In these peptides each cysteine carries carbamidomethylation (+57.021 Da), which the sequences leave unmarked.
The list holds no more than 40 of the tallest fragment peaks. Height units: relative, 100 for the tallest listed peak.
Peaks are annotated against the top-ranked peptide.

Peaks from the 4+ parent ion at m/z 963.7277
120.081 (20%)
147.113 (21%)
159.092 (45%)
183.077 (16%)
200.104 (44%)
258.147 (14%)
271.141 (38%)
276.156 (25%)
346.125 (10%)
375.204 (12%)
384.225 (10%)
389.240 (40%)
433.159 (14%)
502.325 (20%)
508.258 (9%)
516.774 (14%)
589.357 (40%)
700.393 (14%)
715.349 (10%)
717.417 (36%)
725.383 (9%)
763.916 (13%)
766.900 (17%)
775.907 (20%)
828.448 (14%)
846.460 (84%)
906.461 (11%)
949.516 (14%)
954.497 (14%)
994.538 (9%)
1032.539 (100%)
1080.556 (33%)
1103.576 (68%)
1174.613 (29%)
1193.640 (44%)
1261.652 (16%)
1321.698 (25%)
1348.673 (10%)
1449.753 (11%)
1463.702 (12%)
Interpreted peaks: y1 +K 147.113; y2 +E 276.156; y3 +L 389.240; y4 +L 502.325; y5 +S 589.357; y6 +Q 717.417; y7 +E 846.460; y8 +W 1032.539; y8++ 516.774; y9 +A 1103.576; y10 +A 1174.613; y11 +S 1261.652; y12 +S 1348.673; y13 +D 1463.702; b2 +AQ 200.104; b3 +A 271.141; b4 +I 384.225; b9 949.516; b10 +M 1080.556; b11 +I 1193.640; b12 +Q 1321.698; b13 +Q 1449.753; b13++ 725.383; b14++ +T 775.907; b16++ +FN 906.461; y2-H2O 258.147; y6-NH3 700.393; y7-H2O 828.448; y8-NH3++ 508.258; b2-NH3 183.077; b14-H2O++ 766.900; b17-NH3++ 954.497; internal-TED 346.125; internal-FNL 375.204; internal-STED 433.159; imm. F 120.081; imm. W 159.092
Sequences that fit: {"AQAISVLHEMIQQTFNLFSTEDSSAAWEQSLLEK": "99%"}
Modifications: none
Molecular formula: C170H263N43O57S
Calculated mass: 3850.8724 Da
Precursor error: +2.4 ppm
Intensity explained: 97%
Bonds covered: 23 of 33
Precursor neutral mass: 3850.882 Da

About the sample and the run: The sample material stems from Homo sapiens. Proteins were subjected to digestion with trypsin. For these spectra the fragmentation method was HCD.